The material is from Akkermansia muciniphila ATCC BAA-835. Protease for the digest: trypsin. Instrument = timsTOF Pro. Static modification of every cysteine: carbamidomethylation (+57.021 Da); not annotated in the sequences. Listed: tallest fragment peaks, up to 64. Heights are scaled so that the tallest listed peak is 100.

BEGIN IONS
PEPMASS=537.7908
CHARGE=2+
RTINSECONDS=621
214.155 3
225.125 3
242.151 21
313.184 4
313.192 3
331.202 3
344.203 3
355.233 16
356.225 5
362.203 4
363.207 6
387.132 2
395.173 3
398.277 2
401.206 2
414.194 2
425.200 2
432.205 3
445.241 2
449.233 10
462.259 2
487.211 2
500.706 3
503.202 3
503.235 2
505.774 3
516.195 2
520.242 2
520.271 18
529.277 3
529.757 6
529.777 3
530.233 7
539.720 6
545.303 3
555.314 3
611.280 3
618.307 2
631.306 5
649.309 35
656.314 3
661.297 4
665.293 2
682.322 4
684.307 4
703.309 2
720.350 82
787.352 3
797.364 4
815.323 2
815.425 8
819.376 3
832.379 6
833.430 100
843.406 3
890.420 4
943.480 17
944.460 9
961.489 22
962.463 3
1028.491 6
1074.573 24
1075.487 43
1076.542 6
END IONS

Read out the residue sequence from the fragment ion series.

For precursor m/z 537.7908 and charge 2+: neutral mass 1073.567 Da.

The y ladder begins at 19.018 (water plus a proton) and is read from the C-terminus:
y? 362.203: +343.185 = an unassigned stretch
y? 449.233: +87.030 = S
y? 520.271: +71.038 = A
y? 649.309: +129.038 = E
y? 720.350: +71.041 = A
y? 833.430: +113.080 = L/I
y? 961.489: +128.059 = Q
From the final y ion to the full peptide (MH+): 113.09 = L/I

b ions read from the N-terminal end; the starting point is a proton (1.007):
b2 242.151: +241.144 = a gap consistent with L/I + Q
b3 355.233: +113.082 = L/I
b5 555.314: +200.081 = a gap consistent with A + E

Sequence with mass gaps: LQLAEAS[gap 343.185]. L stands for leucine or isoleucine, which have the same mass.

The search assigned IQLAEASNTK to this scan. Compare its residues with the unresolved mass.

NTK weighs 343.186, for the gap of 343.185.
The whole peptide comes to 1073.572 Da, against 1073.567 measured.

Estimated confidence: secure
Fragment assignments:
214.155 → a2
225.125 → b2-NH3
242.151 → b2
313.184 → int(QLA)
355.233 → b3
362.203 → y3
432.205 → y4-NH3
449.233 → y4
520.271 → y5
529.277 → p-NH3 2+
555.314 → b5
631.306 → y6-H2O
649.309 → y6
720.350 → y7
815.425 → y8-H2O
833.430 → y8
943.480 → y9-H2O
944.460 → y9-NH3
961.489 → y9
1074.573 → p
Likely co-fragmented peptide: DAAHAAFMDK, charge 2, m/z 538.75; its peaks: y5 611.280, y6 682.322, b7 684.307, y7 819.376, y8 890.420